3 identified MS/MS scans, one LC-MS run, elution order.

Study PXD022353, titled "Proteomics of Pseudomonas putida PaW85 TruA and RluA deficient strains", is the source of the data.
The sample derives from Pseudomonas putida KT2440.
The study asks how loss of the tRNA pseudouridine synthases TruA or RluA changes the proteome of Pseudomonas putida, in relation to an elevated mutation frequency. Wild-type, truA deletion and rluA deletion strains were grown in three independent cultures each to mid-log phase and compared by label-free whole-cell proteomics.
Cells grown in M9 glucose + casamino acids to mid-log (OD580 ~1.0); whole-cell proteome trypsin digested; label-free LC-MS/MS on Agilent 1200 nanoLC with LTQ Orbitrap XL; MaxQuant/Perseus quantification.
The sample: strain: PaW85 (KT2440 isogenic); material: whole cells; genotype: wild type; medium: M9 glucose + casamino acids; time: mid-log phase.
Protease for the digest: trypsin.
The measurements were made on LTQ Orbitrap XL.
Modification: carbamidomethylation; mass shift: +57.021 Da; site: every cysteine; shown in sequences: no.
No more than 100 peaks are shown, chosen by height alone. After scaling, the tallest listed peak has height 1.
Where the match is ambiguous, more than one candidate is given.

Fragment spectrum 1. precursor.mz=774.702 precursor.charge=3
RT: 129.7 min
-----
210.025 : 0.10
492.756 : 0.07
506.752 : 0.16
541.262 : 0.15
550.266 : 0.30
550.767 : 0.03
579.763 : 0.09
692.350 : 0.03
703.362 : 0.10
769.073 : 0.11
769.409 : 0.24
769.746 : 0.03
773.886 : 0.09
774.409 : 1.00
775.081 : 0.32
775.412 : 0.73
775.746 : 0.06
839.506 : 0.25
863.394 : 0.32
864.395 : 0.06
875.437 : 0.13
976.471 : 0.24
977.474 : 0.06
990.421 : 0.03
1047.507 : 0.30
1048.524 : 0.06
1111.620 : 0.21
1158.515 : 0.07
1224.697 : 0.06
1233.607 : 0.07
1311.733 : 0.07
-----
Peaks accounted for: b12-H2O 2+ at 579.763, y6 at 703.362, y7 at 863.394, y7 13C at 864.395, y8 at 976.471, y8 13C at 977.474, b10 at 990.421, y9 at 1047.507, b12-H2O at 1158.515, y11 at 1233.607
Leading candidate: GGNGKPNYDSVSVALCEQDLAK
Match confidence: 0.90
Also possible: none
Chemical formula: C97H156N28O36S
Calculated mass: 2321.0958 Da
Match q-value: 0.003
Residues the ladder does not order: G1-S10, S12-V13, E17-K22

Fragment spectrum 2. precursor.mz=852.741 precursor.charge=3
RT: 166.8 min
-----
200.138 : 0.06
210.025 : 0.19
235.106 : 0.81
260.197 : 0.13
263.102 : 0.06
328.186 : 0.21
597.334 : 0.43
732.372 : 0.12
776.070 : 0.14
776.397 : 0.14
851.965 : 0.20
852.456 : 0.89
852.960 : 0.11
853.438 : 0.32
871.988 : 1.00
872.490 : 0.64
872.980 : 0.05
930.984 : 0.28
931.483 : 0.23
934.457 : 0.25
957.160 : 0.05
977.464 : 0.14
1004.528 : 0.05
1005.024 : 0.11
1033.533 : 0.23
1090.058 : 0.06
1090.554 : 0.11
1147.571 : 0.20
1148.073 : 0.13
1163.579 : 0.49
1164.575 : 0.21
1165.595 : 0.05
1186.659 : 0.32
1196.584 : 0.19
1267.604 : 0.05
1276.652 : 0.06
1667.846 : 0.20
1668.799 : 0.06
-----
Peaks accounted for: a2 at 235.106, y2 at 260.197, b2 at 263.102, int VDL at 328.186, y17 2+ at 930.984, y17 2+ 13C at 931.483, y18 2+ at 1004.528, y18 2+ 13C at 1005.024, y20 2+ at 1090.058, y20 2+ 13C at 1090.554, y21 2+ at 1147.571, y21 2+ 13C at 1148.073, y11 at 1186.659
Leading candidate: DFDGNFSWDSAKPEASKISVDLK
Match confidence: 0.90
Also possible: none
Chemical formula: C114H170N28O39
Calculated mass: 2555.2180 Da
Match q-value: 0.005
Residues the ladder does not order: D1-F2, G4-N5, S7-K12, P13-D21, L22-K23

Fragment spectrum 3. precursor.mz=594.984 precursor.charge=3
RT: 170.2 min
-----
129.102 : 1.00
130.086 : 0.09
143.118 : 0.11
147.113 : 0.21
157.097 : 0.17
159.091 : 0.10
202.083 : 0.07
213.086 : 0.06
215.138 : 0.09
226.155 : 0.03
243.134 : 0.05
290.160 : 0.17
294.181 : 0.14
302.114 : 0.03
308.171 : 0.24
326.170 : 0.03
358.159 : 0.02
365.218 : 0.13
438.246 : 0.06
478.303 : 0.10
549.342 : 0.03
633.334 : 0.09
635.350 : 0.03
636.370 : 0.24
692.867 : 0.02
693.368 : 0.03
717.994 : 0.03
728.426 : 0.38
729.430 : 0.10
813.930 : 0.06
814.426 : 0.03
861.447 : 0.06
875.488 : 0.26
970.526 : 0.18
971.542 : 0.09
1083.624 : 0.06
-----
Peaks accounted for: a2 at 129.102, y1-NH3 at 130.086, y1 at 147.113, b2 at 157.097, immonium W at 159.091, int LE-CO at 215.138, int LE at 243.134, int DW at 302.114, int LED at 358.159, y10 2+ at 635.350, y11 2+ at 692.867, y11 2+ 13C at 693.368, y6 at 728.426, y6 13C at 729.430, y13 2+ at 813.930, y13 2+ 13C at 814.426, y8 at 970.526, y9 at 1083.624
Leading candidate: GVLEDWLNQPENLKK
Match confidence: 0.99
Also possible: none
Chemical formula: C80H127N21O25
Calculated mass: 1781.9312 Da
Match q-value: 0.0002
Residues the ladder does not order: G1-V2, L3-E4, N8-Q9, P10-K14